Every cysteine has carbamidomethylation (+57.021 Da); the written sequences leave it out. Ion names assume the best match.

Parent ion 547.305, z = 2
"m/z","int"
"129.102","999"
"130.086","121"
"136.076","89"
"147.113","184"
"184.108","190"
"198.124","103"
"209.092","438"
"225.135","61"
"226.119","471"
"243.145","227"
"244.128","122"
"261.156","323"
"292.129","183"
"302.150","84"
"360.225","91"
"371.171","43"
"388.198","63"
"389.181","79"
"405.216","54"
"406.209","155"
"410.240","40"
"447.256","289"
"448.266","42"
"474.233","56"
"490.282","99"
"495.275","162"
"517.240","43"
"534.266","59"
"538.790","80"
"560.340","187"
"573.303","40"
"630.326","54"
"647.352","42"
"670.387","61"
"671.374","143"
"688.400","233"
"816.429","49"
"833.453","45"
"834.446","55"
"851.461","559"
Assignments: 147.11 -> y1; 261.16 -> y2; 360.23 -> y3; 447.26 -> y4; 560.34 -> y5; 688.40 -> y6; 851.46 -> y7; 490.28 -> y8²⁺; 243.15 -> b2; 406.21 -> b3; 534.27 -> b4; 647.35 -> b5; 833.45 -> b7; 129.10 -> y1-H2O; 130.09 -> y1-NH3; 244.13 -> y2-NH3; 670.39 -> y6-H2O; 671.37 -> y6-NH3; 225.14 -> b2-H2O; 226.12 -> b2-NH3; 388.20 -> b3-H2O; 389.18 -> b3-NH3; 517.24 -> b4-NH3; 630.33 -> b5-NH3; 816.43 -> b7-NH3; 538.79 -> prec-NH3²⁺; 292.13 -> int. YQ; 405.22 -> int. YQI; 136.08 -> imm Y
Peptide call: NKYQISVNK
Confidence: high
Modifications: none | Chemical formula: C48H80N14O15 | Share of listed intensity explained: 80% | Cleavages seen: 8 of 8 | Precursor neutral mass: 1092.595 Da | Residues the ladder does not order: none

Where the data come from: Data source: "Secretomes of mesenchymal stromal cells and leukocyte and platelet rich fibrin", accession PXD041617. Biological source: Homo sapiens. The sample: material: L-PRF conditioned medium; extract: conditioned medium, 3 kDa ultrafiltration. Protein digestion was performed with trypsin. Run on LTQ Orbitrap Elite, fragmented with HCD.